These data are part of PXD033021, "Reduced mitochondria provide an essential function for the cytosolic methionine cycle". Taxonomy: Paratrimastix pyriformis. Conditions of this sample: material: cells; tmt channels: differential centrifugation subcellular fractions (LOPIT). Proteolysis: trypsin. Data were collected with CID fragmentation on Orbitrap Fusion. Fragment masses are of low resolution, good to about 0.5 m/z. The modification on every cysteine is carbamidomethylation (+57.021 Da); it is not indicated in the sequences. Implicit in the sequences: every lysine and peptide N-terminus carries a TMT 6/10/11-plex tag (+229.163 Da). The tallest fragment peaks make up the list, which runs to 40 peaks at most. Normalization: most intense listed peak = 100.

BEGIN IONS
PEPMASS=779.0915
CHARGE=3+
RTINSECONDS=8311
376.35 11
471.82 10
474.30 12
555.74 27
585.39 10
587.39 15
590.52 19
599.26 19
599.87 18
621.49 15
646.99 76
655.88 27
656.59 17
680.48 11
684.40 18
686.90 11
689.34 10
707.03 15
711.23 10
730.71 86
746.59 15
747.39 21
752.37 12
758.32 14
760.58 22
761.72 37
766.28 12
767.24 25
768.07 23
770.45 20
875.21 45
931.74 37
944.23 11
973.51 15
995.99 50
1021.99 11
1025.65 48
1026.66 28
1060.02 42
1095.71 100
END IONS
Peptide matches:
- VHNFSAGPASLPLEVLQQAQ [fairly confident, 90%]
Theoretical neutral mass: 2334.2535 Da
Explained intensity: 44%
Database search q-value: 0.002
From protein: Phosphoserine aminotransferase (PAPYR_1542, A0ABQ8URU9)
Species: Paratrimastix pyriformis
Specificity: one end was not made by the enzyme
Fragment assignments:
646.99	b_11-18^2
995.99	b_17^2
1025.65	y_9
875.21	b_15^2
1060.02	b_18^2
931.74	b_16^2
1026.66	y_9 iso1
555.74	b_9^2
655.88	b_11^2
599.26	b_10^2
590.52	b_10-18^2
587.39	y_5
474.30	y_4
471.82	b_7^2